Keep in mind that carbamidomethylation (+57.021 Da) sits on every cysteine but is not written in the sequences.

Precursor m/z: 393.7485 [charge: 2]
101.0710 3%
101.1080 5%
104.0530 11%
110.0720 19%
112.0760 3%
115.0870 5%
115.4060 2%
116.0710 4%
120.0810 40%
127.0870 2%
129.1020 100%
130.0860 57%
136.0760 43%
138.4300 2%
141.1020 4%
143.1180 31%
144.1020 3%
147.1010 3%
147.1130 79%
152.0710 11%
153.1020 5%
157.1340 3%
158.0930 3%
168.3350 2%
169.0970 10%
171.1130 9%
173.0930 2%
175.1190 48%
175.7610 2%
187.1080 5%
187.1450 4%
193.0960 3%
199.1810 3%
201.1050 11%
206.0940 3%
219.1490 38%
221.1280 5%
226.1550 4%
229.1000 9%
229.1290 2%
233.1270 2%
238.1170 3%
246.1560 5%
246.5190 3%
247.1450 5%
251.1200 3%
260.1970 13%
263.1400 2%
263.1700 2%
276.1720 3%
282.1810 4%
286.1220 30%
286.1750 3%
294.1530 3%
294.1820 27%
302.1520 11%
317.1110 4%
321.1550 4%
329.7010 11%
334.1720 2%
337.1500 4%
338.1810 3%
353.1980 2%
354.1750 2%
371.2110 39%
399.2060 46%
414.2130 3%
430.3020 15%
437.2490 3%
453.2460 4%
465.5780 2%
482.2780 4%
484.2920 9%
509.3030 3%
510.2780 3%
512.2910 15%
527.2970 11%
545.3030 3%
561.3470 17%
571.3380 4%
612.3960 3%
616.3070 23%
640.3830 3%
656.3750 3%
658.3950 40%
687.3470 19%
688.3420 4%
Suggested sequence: KPMGLIK, probability 99%
Modifications: none | Backbone bonds with an ion: 6 of 6 | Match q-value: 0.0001 | Source protein: Ribosomal protein S12 (NCU00971, Q7SGF1) | Residues: 59-65 | Organism: Neurospora crassa | Observed mass: 785.482 Da
Identified fragments: 101.1080 (a1); 104.0530 (imm M); 129.1020 (y1-H2O); 130.0860 (y1-NH3); 147.1130 (y1); 226.1550 (b2); 260.1970 (y2); 286.1220 (int PMG); 302.1520 (int MGL); 329.7010 (y6++); 399.2060 (int PMGL); 414.2130 (b4); 430.3020 (y4); 510.2780 (b5-NH3); 512.2910 (int PMGLI); 527.2970 (b5); 561.3470 (y5); 640.3830 (b6); 658.3950 (y6)

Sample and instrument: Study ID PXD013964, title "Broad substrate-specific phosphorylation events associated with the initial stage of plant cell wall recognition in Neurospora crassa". The sample was obtained from Neurospora crassa. Recorded for this sample: strain: FGSC 2489; genotype: wild type; medium: Vogel's salts, pre-grown on 2% sucrose; treatment: glucomannodextrins; dose: 2 mM; time: 2 minute. Enzyme: trypsin. MS/MS acquired on Q Exactive.